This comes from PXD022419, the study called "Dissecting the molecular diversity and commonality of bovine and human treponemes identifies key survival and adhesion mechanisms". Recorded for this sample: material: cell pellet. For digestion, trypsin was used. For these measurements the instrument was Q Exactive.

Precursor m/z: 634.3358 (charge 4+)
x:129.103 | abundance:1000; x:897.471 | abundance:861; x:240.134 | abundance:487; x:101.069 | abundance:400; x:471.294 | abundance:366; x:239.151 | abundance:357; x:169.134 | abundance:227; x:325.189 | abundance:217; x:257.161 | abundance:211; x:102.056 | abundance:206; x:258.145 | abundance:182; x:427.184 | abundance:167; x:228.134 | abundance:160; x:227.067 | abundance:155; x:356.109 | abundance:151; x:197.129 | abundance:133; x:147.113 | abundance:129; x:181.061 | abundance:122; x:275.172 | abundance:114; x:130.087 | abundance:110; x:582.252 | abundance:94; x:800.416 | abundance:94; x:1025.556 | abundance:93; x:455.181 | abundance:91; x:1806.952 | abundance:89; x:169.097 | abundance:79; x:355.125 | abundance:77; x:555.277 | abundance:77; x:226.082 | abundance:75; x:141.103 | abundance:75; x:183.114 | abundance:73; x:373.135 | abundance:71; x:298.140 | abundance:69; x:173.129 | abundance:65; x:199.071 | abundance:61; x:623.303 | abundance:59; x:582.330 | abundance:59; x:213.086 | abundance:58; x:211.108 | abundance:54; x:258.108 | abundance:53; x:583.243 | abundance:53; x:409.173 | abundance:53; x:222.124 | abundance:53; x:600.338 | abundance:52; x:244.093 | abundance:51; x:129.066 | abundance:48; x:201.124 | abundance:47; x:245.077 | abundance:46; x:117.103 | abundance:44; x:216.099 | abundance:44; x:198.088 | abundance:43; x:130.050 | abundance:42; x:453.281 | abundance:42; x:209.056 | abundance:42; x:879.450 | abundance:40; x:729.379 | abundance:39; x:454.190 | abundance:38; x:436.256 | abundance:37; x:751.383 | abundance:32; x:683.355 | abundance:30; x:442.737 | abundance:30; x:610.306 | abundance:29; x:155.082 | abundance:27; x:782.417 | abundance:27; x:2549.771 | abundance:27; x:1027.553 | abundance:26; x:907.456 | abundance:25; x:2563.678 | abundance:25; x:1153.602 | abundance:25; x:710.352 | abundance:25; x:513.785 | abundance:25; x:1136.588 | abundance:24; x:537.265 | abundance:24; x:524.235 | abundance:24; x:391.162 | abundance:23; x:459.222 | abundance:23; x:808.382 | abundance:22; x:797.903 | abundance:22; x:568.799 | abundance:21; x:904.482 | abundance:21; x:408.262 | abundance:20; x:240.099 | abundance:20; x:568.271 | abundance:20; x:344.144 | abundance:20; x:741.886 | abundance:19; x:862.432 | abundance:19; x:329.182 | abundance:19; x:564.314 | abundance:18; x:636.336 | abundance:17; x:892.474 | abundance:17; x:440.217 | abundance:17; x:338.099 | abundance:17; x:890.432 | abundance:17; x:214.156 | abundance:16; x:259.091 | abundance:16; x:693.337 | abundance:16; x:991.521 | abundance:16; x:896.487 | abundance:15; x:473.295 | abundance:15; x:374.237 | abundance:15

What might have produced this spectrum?
QDEVQKPVQETVQKPAEEPVQK
Estimated confidence: 99%
Other candidates: none

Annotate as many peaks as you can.
a1 (101.069), E immonium (102.056), y1-18 (129.103), y1-17 (130.087), int(PA-28) (141.103), y1 (147.113), int(PA) (169.097), int(PV-28) (169.134), int(TV-28) (173.129), int(TV-18) (183.114), int(PV) (197.129), int(TV) (201.124), a2 (216.099), b2-18 (226.082), b2-17 (227.067), int(VQ) (228.134), int(QE-18) (240.099), b2 (244.093), int(DE) (245.077), y2-18 (257.161), int(QE) (258.108), y2-17 (258.145), int(EE) (259.091), y2 (275.172), int(PAE) (298.140), int(PVQ) (325.189), int(TVQ) (329.182), int(DEV) (344.144), b3-18 (355.125), b3-17 (356.109), b3 (373.135), y3 (374.237), int(PAEE) (427.184), y4-18 (453.281), b4-18 (454.190), b4-17 (455.181), y4 (471.294), int(PAEEP) (524.235), int(PVQET) (555.277), y10-17^2 (568.799), b5-18 (582.252), y5-18 (582.330), b5-17 (583.243), y5 (600.338), int(PAEEPV) (623.303), b6-18 (710.352), y6 (729.379), y13^2 (741.886), y7-18 (782.417), y7 (800.416), b7-17 (808.382), y8-18 (879.450), y8 (897.471), b8-17 (907.456), y9 (1025.556), y10-17 (1136.588), y10 (1153.602), y16 (1806.952)

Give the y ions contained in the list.
y1, y2, y3, y4, y5, y6, y7, y8, y9, y10, y13 and y16.